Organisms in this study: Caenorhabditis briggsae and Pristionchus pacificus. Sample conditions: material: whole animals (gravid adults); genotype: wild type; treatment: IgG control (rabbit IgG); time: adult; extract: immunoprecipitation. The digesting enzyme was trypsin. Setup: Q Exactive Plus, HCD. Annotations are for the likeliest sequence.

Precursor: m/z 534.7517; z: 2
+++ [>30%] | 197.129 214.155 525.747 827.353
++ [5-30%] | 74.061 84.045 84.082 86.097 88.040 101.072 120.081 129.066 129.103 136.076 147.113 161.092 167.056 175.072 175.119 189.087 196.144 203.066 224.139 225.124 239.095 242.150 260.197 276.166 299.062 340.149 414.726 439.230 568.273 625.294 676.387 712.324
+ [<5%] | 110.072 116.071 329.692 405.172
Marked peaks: 74.061 immonium T, 84.045 immonium E-H2O, 86.097 immonium L/I, 88.040 immonium D, 101.072 a1+, 136.076 immonium Y, 175.072 int. DS-CO, 175.119 y1+, 203.066 int. DS, 214.155 a2+, 224.139 b2-H2O+, 225.124 b2-NH3+, 242.150 b2+, 276.166 y2+, 340.149 b3-NH3+, 405.172 y7-H2O++, 439.230 y3+, 525.747 precursor-H2O++, 568.273 y4+, 625.294 y5+, 712.324 y6+, 827.353 y7+
Top hit: QIDSGEYTR, very strong, 99%
Calculated mass: 1067.4884 Da
Error: +0.5 ppm
Explained intensity: 67%
Backbone bonds with an ion: 7 of 8
From protein: Long-chain-fatty-acid--CoA ligase (WBGene00113831, A0A8R1YPA0)
Measured neutral mass: 1067.489 Da
Stretches of unproven order: Q1-I2